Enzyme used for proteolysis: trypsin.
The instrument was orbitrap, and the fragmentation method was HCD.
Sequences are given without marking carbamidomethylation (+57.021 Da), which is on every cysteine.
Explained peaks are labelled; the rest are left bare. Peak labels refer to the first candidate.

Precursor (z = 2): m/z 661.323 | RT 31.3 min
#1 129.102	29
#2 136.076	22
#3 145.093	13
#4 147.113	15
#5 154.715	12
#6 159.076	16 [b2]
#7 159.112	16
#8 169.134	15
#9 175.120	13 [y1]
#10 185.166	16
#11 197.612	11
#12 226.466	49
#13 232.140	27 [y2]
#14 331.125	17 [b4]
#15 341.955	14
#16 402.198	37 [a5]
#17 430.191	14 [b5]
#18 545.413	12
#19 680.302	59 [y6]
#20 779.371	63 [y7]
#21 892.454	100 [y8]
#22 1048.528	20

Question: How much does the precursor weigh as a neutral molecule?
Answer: First m/z − 1.00728, then × 2: 1320.631 Da.

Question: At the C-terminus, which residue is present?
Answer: R (arginine).

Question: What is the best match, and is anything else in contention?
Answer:
  TGDGVLVTMTDGR, almost certain, 99%

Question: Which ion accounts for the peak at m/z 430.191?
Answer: m/z: 430.191 | Ion: b5 | Description: the first 5 residues (TGDGV), charge 1+

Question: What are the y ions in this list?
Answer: y1, y2, y6, y7 and y8.